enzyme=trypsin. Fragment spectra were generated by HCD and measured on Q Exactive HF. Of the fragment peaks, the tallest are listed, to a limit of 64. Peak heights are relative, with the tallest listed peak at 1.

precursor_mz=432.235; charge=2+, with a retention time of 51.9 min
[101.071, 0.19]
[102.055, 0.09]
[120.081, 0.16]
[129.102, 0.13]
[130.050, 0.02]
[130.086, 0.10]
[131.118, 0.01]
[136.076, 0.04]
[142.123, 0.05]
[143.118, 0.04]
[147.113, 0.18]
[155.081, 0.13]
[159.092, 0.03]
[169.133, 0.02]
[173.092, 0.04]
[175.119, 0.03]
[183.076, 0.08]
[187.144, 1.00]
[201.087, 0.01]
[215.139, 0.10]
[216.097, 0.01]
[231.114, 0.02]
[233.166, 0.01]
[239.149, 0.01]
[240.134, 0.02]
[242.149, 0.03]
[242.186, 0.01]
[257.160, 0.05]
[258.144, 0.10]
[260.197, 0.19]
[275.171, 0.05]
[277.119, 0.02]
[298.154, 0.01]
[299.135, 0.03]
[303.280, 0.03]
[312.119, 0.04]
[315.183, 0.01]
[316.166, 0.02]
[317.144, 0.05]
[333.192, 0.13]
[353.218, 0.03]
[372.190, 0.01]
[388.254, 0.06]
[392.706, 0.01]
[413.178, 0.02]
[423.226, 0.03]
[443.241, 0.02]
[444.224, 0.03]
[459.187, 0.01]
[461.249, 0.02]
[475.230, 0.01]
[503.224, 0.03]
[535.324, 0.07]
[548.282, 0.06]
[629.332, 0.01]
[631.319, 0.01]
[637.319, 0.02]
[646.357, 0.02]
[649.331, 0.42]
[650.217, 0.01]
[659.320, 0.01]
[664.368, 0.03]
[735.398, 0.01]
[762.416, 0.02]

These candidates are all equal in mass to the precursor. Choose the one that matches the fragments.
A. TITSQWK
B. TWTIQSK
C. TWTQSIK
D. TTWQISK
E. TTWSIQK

A
Matches (b and y ions) = 7 for A, 2 for B, 3 for C, 2 for D and 4 for E.

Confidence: confident, 98%
Peak labels:
ion	m/z
Q immonium	101.07
y1-H2O	129.10
y1-NH3	130.09
y1	147.11
W immonium	159.09
a2	187.14
b2	215.14
internal SQ	216.10
internal TSQ-H2O	299.14
y2-H2O	315.18
y2-NH3	316.17
internal TSQ	317.14
y2	333.19
precursor-H2O++	423.23
y3-H2O	443.24
y3-NH3	444.22
y3	461.25
internal TSQW	503.22
y4	548.28
y5-H2O	631.32
y5	649.33
y6	762.42